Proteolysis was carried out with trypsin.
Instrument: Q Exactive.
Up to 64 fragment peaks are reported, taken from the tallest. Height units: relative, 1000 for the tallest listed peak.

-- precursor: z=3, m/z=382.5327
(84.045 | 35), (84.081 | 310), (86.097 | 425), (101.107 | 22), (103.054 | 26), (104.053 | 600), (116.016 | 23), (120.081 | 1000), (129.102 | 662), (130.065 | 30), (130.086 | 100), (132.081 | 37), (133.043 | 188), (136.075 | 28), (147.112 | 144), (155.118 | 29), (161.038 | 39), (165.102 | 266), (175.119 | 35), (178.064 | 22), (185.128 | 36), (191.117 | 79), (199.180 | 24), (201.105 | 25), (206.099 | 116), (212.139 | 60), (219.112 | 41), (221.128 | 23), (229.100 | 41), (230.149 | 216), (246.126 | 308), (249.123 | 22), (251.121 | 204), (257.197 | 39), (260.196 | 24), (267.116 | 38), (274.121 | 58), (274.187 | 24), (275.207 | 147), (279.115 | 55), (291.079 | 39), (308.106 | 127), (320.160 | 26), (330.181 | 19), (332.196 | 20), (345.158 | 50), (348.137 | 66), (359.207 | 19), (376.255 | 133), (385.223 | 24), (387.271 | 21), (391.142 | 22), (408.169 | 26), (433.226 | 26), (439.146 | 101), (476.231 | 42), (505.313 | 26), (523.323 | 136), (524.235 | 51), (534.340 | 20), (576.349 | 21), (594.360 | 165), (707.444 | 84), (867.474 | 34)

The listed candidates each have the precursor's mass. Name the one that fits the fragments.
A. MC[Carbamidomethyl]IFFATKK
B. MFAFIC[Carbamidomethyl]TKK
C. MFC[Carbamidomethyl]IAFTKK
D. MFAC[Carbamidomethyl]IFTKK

Choose C, MFC[Carbamidomethyl]IAFTKK. Matched b and y ions stand at 4 for A, 5 for B, 9 for C and 6 for D.

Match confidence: 99%
Ion assignments:
ion	m/z
imm K-NH3	84.081
imm L/I	86.097
imm K	101.107
imm M	104.053
imm F	120.081
y1-H2O	129.102
y1-NH3	130.086
imm C(cam)	133.043
y1	147.112
internal-IA	185.128
internal-AF-CO	191.117
internal-TK-H2O	212.139
internal-AF	219.112
internal-FT-CO	221.128
internal-TK	230.149
internal-C[Carbamidomethyl]I-CO	246.126
internal-FT	249.123
a2	251.121
y2-H2O	257.197
internal-C[Carbamidomethyl]I	274.121
y2	275.207
b2	279.115
internal-FC[Carbamidomethyl]	308.106
internal-AFT	320.160
internal-IAF	332.196
internal-C[Carbamidomethyl]IA	345.158
y3	376.255
b3	439.146
y4-H2O	505.313
y4	523.323
y5-H2O	576.349
y5	594.360
y6	707.444
y7	867.474